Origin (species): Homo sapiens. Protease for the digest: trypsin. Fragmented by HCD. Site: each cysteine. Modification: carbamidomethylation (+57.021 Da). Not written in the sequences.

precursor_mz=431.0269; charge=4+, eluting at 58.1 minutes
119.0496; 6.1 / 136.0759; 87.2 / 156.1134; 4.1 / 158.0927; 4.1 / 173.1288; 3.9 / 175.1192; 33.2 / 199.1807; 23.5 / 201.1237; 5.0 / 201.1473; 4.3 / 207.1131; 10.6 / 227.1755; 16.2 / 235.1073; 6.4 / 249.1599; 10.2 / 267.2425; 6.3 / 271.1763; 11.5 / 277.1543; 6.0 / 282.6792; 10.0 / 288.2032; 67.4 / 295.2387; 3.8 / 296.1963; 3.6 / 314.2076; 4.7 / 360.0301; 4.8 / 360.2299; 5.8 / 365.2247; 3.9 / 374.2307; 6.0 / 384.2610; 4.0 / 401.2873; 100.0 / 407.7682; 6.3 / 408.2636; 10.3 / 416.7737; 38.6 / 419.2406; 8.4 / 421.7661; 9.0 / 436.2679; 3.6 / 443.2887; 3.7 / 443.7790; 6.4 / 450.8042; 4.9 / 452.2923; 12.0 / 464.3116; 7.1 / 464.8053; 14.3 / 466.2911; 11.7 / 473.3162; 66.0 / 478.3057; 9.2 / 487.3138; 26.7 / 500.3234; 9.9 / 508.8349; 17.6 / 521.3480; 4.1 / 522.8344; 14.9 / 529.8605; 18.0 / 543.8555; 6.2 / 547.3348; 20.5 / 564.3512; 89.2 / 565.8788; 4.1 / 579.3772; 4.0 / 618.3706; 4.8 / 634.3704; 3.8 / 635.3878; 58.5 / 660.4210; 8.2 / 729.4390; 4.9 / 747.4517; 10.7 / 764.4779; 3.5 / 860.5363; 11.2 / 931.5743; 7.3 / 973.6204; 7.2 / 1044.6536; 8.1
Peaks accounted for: y1 at 175.1192; y2 at 288.2032; y3 at 401.2873; y3^2 at 201.1473; y4 at 564.3512; y4^2 at 282.6792; y5 at 635.3878; b3 at 419.2406; b4 at 547.3348; b5 at 634.3704; b6 at 747.4517; b6^2 at 374.2307; b7 at 860.5363; b8 at 973.6204; b8^2 at 487.3138; b9^2 at 543.8555; b10^2 at 579.3772; y1-17 at 158.0927; y2-17 at 271.1763; y3-17 at 384.2610; b6-18 at 729.4390; b6-18^2 at 365.2247; b7-18^2 at 421.7661; b8-18^2 at 478.3057; SL-28 internal at 173.1288; LL-28 internal at 199.1807; SL internal at 201.1237; AY-28 internal at 207.1131; LL internal at 227.1755; AY internal at 235.1073; YL-28 internal at 249.1599; YL internal at 277.1543; SLL-18 internal at 296.1963; SLL internal at 314.2076; Imm-Y at 136.0759
Candidate: RVYKSLLLLAYLIR (confidence 0.99)
Mods: none
Theoretical neutral mass: 1720.0763 Da
Precursor mass error: +1.2 ppm
Matched intensity: 69%
Protein: Clathrin interactor 1 (CLINT1, Q14677)
Protein positions: 78-91
Taxon: Homo sapiens
Residues the ladder does not order: R1-Y3